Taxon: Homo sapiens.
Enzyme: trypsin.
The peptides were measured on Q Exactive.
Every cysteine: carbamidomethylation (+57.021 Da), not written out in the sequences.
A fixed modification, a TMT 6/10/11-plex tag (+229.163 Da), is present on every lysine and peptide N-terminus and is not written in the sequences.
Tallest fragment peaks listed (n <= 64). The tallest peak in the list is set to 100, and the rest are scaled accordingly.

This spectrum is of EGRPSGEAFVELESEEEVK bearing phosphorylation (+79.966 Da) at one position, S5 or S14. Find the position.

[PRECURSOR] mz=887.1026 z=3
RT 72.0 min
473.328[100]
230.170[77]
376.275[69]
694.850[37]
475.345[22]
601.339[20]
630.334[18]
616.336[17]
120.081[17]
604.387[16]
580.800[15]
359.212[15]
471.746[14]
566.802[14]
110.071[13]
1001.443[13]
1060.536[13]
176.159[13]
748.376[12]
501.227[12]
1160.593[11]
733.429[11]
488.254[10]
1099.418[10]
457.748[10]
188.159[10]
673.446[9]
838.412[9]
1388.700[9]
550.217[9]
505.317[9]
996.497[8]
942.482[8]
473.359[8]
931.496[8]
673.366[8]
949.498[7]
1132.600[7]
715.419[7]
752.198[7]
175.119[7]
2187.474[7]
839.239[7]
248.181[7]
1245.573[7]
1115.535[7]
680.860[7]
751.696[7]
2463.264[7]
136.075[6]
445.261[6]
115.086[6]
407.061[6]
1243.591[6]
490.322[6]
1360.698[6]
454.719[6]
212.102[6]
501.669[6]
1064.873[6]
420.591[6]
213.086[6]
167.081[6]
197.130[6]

Result: site S14, EGRPSGEAFVELES(ph)EEEVK. Localization to S14 is in line with b9(2+) at 580.800, b10(2+) at 630.334 and b11(2+) at 694.850; localization to S5 is not.

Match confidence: firm
Ions assigned: 120.081 -> Imm-F; 230.170 -> cleaved tag; 359.212 -> b1; 376.275 -> y1; 471.746 -> b7(2+); 475.345 -> y2; 580.800 -> b9(2+); 604.387 -> y3; 630.334 -> b10(2+); 694.850 -> b11(2+); 715.419 -> y4-H2O; 733.429 -> y4; 931.496 -> y6-H3PO4; 942.482 -> b7; 996.497 -> b8-NH3; 1060.536 -> y7-H3PO4; 1132.600 -> a9; 1160.593 -> b9; 1360.698 -> a11; 1388.700 -> b11